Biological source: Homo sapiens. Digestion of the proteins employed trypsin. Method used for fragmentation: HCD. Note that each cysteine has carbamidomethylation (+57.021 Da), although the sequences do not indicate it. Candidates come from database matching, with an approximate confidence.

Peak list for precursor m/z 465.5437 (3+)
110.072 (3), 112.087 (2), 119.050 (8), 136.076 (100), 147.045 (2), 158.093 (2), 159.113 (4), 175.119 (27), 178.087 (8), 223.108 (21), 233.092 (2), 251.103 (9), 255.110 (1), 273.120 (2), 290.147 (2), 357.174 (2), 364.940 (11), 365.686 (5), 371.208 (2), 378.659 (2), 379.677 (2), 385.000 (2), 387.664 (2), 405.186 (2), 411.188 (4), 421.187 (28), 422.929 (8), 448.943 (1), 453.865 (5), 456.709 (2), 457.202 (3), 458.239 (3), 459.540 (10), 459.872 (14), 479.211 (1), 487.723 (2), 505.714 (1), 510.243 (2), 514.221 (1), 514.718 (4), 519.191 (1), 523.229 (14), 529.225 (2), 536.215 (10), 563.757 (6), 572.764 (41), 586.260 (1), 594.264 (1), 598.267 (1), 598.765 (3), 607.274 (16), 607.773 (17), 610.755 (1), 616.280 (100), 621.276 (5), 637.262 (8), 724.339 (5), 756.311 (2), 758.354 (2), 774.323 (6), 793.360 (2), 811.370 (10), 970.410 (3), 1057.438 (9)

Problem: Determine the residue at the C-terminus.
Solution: Arginine, written R.

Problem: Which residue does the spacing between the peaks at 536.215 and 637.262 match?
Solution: The residue mass of threonine (T) is 101.048, which matches the gap of 101.047.

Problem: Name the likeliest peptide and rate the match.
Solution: YSVDRHTDMDR
Probability correct: 99%

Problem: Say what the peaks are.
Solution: y10^2+ 616.280; imm(Y) 136.076; y9^2+ 572.764; y3 421.187; y1 175.119; a2 223.108; y10-H2O^2+ 13C 607.773; y10-H2O^2+ 607.274; p-NH3^3+ 459.872; y8^2+ 523.229; y4 536.215; p-H2O^3+ 459.540; b2 251.103; y5 637.262; y6 774.323; y9-H2O^2+ 563.757; y10^3+ 411.188; y8-NH3^2+ 514.718; y7-NH3^2+ 457.202; int(SVDR) 458.239; imm(H) 110.072; y7-H2O^2+ 456.709; y6-H2O 756.311; b2-H2O 233.092; y2-NH3 273.120; b8^2+ 487.723; y1-NH3 158.093; int(VDR) 371.208; int(DRHT) 510.243; y6-H2O^2+ 378.659; b6 758.354; imm(R-NH3) 112.087; y6^2+ 387.664; y2 290.147; y8-H2O^2+ 514.221; y4-NH3 519.191; b8-NH3^2+ 479.211; b10^2+ 610.755